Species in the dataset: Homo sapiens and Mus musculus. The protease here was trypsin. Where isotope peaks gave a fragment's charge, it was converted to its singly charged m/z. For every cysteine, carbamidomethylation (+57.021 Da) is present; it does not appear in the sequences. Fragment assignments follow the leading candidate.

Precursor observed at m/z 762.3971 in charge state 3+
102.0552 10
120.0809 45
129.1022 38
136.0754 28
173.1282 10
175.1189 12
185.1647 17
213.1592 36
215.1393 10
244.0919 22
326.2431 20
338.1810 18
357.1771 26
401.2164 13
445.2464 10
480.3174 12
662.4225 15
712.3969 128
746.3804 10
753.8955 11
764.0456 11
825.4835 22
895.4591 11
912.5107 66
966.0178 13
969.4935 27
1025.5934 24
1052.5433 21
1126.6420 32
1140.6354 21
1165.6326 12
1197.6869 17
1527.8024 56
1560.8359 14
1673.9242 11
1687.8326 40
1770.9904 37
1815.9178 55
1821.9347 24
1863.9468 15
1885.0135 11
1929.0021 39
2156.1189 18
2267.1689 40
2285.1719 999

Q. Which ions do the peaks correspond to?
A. 175.1189 [y1 +R]; 338.1810 [y2 +Y]; 895.4591 [y7]; 1687.8326 [y14]; 1815.9178 [y15 +K]; 1929.0021 [y16 +L]; 2156.1189 [y19 +GGL]; 244.0919 [b3 +[Acetyl]-SGG]; 357.1771 [b4 +L]; 1025.5934 [b10]; 1140.6354 [b11 +D]; 102.0552 [a1]; 2285.1719 [precursor]; 136.0754 [imm(Y)]

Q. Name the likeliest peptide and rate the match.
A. [Acetyl]-SGGLLKALRSDSYVELSEYR - 0.99

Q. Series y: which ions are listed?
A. y1, y2, y7, y14, y15, y16 and y19.